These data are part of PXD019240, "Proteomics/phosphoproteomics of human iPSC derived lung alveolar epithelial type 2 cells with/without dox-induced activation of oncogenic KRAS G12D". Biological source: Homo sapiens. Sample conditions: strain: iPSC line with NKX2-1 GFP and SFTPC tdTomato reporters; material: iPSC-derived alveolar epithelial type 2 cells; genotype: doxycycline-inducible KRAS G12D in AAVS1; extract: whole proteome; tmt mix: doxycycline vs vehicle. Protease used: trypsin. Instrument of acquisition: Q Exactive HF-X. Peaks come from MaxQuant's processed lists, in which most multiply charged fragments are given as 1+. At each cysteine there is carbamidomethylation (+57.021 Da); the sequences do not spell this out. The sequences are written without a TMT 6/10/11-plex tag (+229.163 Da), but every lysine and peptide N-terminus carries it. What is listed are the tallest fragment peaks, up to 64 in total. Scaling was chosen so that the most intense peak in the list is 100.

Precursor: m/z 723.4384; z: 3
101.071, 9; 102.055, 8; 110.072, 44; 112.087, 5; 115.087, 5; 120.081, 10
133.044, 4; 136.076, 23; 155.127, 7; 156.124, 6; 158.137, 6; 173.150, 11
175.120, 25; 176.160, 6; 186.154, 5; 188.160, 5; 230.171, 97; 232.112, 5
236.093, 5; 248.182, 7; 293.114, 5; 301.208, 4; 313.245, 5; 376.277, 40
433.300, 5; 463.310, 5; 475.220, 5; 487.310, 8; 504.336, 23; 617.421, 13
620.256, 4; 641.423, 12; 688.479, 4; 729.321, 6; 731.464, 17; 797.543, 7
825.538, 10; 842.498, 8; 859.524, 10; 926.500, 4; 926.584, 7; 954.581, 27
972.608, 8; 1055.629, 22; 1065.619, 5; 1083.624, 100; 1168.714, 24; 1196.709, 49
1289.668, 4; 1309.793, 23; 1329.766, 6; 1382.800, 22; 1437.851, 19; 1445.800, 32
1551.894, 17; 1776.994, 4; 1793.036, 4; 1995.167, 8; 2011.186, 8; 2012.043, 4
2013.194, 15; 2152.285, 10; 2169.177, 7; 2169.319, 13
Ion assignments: 101.071 imm. Q | 102.055 imm. E | 110.072 imm. H | 230.171 cleaved tag | 376.277 y1 | 487.310 y2-NH3 | 504.336 y2 | 617.421 y3 | 688.479 b2 | 731.464 y4 | 797.543 a3 | 825.538 b3 | 842.498 y5-NH3 | 859.524 y5 | 926.584 a4 | 954.581 b4 | 972.608 y6 | 1055.629 a5 | 1065.619 b5-H2O | 1083.624 b5 | 1168.714 a6 | 1196.709 b6 | 1309.793 b7 | 1437.851 b8 | 1551.894 b9 | 1793.036 b11
Best candidate: TKHEEILQNLQK
Probability: 99%
Modified residues: only the fixed ones | Chemical formula: C88[13C]12H169N22[15N]3O27 | Calculated mass: 2167.2933 Da | Precursor error: +0.0 ppm | Cleavages seen: 10 of 11 | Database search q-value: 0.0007 | Organism: Homo sapiens